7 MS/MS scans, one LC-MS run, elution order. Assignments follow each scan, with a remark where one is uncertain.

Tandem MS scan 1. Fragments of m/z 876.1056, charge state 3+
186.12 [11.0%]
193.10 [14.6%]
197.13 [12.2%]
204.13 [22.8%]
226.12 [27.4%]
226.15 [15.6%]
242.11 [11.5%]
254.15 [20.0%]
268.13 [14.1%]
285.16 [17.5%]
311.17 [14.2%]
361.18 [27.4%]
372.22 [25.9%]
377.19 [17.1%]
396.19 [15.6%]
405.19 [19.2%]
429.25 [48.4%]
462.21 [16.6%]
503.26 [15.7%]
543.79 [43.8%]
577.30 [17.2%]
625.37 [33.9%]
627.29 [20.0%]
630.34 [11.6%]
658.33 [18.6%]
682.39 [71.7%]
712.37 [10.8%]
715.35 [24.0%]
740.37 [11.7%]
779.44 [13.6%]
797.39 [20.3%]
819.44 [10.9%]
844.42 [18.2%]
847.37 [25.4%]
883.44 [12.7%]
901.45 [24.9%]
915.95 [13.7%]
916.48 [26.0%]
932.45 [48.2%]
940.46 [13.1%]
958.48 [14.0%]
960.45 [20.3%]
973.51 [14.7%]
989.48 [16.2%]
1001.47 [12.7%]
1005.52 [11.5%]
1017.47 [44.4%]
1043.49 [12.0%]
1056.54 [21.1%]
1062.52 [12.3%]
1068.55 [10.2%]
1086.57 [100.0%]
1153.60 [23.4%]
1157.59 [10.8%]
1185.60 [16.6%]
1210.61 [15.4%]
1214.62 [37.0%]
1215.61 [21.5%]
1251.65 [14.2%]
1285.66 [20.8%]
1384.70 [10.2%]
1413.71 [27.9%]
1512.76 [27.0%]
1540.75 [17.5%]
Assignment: GERGYP(+15.99)GNIGPVGAAGAP(+15.99)GPHGPVGPAGK
Assignment confidence: leaning
Interpreted peaks: y2-H2O at 186.12; PV internal at 197.13; y2 at 204.13; GPA internal at 226.12; GAP(+15.99) internal at 242.11; GPV internal at 254.15; P(+15.99)GP internal at 268.13; GNI internal at 285.16; GPVG internal at 311.17; y4 at 372.22; RGY internal at 377.19; P(+15.99)GPH internal at 405.19; y5 at 429.25; P(+15.99)GPHG internal at 462.21; y12²⁺ at 543.79; y7 at 625.37; y8 at 682.39; y9 at 819.44; b8 at 847.37; y10 at 916.48; a9 at 932.45; b9 at 960.45; y11 at 973.51; a10 at 989.48; b22²⁺ at 1001.47; b10 at 1017.47; y12 at 1086.57; y13 at 1157.59; y14 at 1214.62; y15 at 1285.66; y17 at 1413.71; a17 at 1512.76; b17 at 1540.75

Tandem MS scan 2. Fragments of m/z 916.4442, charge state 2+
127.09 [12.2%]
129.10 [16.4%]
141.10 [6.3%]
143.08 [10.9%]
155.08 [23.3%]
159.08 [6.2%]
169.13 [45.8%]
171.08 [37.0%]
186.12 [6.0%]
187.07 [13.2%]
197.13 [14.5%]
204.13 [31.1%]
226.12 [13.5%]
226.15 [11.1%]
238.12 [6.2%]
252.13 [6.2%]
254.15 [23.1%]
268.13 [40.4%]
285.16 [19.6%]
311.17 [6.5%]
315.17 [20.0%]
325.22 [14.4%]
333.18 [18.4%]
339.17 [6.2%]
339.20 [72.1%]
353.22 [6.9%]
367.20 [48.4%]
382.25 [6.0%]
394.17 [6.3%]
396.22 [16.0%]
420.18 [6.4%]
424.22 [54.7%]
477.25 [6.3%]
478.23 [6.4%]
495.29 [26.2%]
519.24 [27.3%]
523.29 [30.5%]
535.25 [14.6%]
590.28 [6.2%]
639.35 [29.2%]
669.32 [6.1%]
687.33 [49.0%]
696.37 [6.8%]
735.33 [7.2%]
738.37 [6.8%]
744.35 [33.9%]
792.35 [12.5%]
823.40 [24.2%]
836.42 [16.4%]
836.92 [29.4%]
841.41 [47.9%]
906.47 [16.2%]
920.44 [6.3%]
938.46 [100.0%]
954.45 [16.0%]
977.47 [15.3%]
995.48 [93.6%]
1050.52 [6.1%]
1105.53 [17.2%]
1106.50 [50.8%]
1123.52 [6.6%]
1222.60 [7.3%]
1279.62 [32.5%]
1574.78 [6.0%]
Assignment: GEP(+15.99)GPVGVQGPPGPAGEEGK
Assignment confidence: leaning
Interpreted peaks: GP-CO internal at 127.09; y1-H2O at 129.10; P(+15.99)G-CO internal at 143.08; GP internal at 155.08; a2 at 159.08; PV-CO internal at 169.13; P(+15.99)G internal at 171.08; y2-H2O at 186.12; b2 at 187.07; PV internal at 197.13; y2 at 204.13; GPA internal at 226.12; GPP internal at 252.13; GPV internal at 254.15; P(+15.99)GP internal at 268.13; GVQ internal at 285.16; GPVG internal at 311.17; y3-H2O at 315.17; y3 at 333.18; PVGV internal at 353.22; P(+15.99)GPV internal at 367.20; P(+15.99)GPVG internal at 424.22; PPGPAG internal at 477.25; y5 at 519.24; P(+15.99)GPVGV internal at 523.29; b6-H2O at 535.25; y6 at 590.28; y7-H2O at 669.32; y7 at 687.33; y16²⁺ at 738.37; y8 at 744.35; y18²⁺ at 823.40; y9 at 841.41; y10-H2O at 920.44; y10 at 938.46; y11-H2O at 977.47; y11 at 995.48; y12-H2O at 1105.53; y12-NH3 at 1106.50; y12 at 1123.52; y13 at 1222.60; y14 at 1279.62

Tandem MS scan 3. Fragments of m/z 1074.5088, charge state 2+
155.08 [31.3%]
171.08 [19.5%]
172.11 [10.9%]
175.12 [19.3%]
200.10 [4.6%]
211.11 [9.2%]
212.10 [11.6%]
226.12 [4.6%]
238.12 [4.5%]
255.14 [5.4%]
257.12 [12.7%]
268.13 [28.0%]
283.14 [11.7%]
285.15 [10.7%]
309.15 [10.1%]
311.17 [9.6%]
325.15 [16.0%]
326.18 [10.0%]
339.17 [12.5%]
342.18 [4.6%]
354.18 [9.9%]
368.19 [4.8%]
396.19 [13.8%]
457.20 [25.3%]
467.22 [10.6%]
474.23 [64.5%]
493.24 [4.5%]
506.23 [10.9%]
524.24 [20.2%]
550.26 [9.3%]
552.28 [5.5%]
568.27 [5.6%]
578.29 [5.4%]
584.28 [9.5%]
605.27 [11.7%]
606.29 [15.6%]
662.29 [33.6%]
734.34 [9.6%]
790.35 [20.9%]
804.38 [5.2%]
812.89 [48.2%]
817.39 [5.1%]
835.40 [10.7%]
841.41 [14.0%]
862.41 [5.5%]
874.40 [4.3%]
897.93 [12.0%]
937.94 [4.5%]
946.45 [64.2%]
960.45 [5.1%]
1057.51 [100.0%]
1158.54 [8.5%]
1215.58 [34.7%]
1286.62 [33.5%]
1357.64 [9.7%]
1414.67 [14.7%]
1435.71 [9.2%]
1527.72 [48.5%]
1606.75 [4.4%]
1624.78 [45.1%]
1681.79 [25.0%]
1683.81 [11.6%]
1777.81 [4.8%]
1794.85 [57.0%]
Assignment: GAAGPP(+15.99)GPP(+15.99)GAAGTPGLQGMP(+15.99)GER
Assignment confidence: leaning
Interpreted peaks: GP internal at 155.08; P(+15.99)G internal at 171.08; a3 at 172.11; y1 at 175.12; b3 at 200.10; PP(+15.99) internal at 211.11; AGP internal at 226.12; b4 at 257.12; GPP(+15.99) internal at 268.13; GPP(+15.99)G internal at 325.15; a5 at 326.18; AGPP(+15.99) internal at 339.17; b5 at 354.18; y4-NH3 at 457.20; b6 at 467.22; y4 at 474.23; b7-H2O at 506.23; b7 at 524.24; PGLQGM internal at 584.28; y5 at 605.27; y6 at 662.29; b9 at 734.34; y7 at 790.35; y17-NH3²⁺ at 804.38; y17²⁺ at 812.89; y18²⁺ at 841.41; b11 at 862.41; y19²⁺ at 897.93; y20-NH3²⁺ at 937.94; y20²⁺ at 946.45; y9 at 960.45; y10 at 1057.51; y11 at 1158.54; y12 at 1215.58; y13 at 1286.62; y14 at 1357.64; y15 at 1414.67; y16 at 1527.72; y17-H2O at 1606.75; y17 at 1624.78; y18 at 1681.79; y19-NH3 at 1777.81; y19 at 1794.85

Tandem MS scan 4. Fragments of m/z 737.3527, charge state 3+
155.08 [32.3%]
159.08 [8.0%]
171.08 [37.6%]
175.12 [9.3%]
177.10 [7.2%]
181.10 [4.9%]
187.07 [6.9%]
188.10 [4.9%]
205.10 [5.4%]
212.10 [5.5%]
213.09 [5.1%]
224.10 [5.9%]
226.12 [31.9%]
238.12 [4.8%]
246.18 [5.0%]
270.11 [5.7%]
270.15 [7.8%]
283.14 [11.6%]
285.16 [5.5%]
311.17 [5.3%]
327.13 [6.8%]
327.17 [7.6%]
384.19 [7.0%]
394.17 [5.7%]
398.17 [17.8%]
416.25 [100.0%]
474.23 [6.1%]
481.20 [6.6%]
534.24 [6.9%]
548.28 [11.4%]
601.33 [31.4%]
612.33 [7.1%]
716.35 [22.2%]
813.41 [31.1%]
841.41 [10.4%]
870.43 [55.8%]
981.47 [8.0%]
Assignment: GENGPTGAVGFAGPQGPDGQP(+15.99)GVK
Assignment confidence: tentative
Interpreted peaks: GP internal at 155.08; a2 at 159.08; P(+15.99)G internal at 171.08; GF-CO internal at 177.10; b2 at 187.07; GF internal at 205.10; PD internal at 213.09; PQ internal at 226.12; y2 at 246.18; GPD internal at 270.11; P(+15.99)GV internal at 270.15; GPQ internal at 283.14; GAVG internal at 285.16; GPDG internal at 327.13; PTGA internal at 327.17; ENGP internal at 398.17; y4 at 416.25; y11²⁺ at 548.28; y6 at 601.33; y7 at 716.35; y8 at 813.41; y9 at 870.43; y10-NH3 at 981.47

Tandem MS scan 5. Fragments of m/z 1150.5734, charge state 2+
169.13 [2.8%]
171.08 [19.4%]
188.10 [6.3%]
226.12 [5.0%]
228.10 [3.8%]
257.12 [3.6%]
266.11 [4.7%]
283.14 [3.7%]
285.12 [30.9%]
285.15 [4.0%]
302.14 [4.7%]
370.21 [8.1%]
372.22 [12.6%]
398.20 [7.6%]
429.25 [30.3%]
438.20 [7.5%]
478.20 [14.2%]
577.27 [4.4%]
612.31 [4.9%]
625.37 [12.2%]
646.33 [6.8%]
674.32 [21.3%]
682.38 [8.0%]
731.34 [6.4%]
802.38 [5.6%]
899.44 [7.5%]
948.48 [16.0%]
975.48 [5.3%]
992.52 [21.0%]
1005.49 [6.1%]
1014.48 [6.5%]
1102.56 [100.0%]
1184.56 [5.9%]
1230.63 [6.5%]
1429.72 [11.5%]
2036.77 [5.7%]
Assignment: no reliable match

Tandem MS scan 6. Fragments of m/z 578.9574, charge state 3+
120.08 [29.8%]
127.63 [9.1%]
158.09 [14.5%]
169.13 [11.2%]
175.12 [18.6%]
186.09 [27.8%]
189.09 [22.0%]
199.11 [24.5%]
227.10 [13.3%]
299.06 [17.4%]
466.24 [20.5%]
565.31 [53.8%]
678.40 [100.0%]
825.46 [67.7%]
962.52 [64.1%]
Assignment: VPEGQFDHFLVQYR
Assignment confidence: fairly confident
PTMs: none | Elemental formula: C81H115N21O22 | Bond coverage: 6 of 13 | Organism: Homo sapiens | Order not fixed by the main ion series: V1-D7, Q12-Y13
Interpreted peaks: Imm-F at 120.08; y1-NH3 at 158.09; a2 at 169.13; y1 at 175.12; GQ internal at 186.09; PE-CO internal at 199.11; PE internal at 227.10; y3 at 466.24; y4 at 565.31; y5 at 678.40; y6 at 825.46; y7 at 962.52

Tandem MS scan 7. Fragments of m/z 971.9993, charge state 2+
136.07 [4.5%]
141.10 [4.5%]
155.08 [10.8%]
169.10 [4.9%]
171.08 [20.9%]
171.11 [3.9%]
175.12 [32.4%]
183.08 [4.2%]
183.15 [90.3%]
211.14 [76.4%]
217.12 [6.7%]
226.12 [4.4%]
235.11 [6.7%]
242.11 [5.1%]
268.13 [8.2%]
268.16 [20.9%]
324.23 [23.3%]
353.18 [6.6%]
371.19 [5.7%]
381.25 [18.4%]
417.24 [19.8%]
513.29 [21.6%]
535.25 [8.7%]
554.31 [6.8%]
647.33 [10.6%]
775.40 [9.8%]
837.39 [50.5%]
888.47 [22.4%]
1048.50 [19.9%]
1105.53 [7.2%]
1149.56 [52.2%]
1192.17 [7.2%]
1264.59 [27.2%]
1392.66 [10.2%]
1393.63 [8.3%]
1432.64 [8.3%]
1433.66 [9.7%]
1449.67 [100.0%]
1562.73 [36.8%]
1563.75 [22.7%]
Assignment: VAPLLGQDTC(+57.02)LQTELER
Assignment confidence: confident
PTMs: carbamidomethylation on C10 | Elemental formula: C82H139N23O29S | Bond coverage: 13 of 16 | Organism: Homo sapiens | Order not fixed by the main ion series: V1-A2, T13-E14, L15-E16
Interpreted peaks: AP-CO internal at 141.10; AP internal at 169.10; b2 at 171.11; y1 at 175.12; PL-CO internal at 183.15; PL internal at 211.14; b3 at 268.16; PLL internal at 324.23; b4 at 381.25; y3 at 417.24; y5 at 647.33; y6 at 775.40; y7 at 888.47; y8 at 1048.50; y9 at 1149.56; y10 at 1264.59; y11 at 1392.66; y12-NH3 at 1432.64; y12-NH3 iso1 at 1433.66; y12 at 1449.67; y13 at 1562.73

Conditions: The sample derives from Homo sapiens. Experimental condition: material: skin, inner arm (sun-protected); extract: insoluble ECM fraction (CNBr digest). Proteins were digested with trypsin. The peptides were measured on LTQ Orbitrap Velos.